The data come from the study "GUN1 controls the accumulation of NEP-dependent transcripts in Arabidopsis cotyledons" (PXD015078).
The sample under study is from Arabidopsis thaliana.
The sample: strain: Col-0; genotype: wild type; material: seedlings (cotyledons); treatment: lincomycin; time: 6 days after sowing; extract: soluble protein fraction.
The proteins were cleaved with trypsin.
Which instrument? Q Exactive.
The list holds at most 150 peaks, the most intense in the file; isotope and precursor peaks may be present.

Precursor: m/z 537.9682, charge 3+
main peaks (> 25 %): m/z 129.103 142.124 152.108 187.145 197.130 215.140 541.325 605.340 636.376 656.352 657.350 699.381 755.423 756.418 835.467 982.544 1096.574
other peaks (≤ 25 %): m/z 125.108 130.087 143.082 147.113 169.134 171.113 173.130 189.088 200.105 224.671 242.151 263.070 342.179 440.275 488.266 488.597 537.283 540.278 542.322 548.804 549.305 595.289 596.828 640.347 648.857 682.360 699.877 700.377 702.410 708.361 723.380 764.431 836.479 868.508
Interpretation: LTTSLNNLVDTHRK, probability 99%
Modified residues: none | Monoisotopic mass: 1610.8740 Da | Bond coverage: 12 of 13 | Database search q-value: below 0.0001 | Residues whose order the peaks leave open: L1-T2
What each peak is: 147.113 (y1), 152.108 (y2²⁺), 440.275 (y3), 541.325 (y4), 656.352 (y5), 755.423 (y6), 868.508 (y7), 982.544 (y8), 1096.574 (y9), 548.804 (y9²⁺), 605.340 (y10²⁺), 648.857 (y11²⁺), 699.381 (y12²⁺), 215.140 (b2), 129.103 (y1-H2O), 130.087 (y1-NH3), 540.278 (y9-NH3²⁺), 596.828 (y10-NH3²⁺), 640.347 (y11-NH3²⁺), 197.130 (b2-H2O), 187.145 (a2), 189.088 (TS internal), 342.179 (LNN internal), 549.305 (y9²⁺ isotope), 657.350 (y5 isotope), 699.877 (y12²⁺ isotope), 700.377 (y12²⁺ 2nd isotope)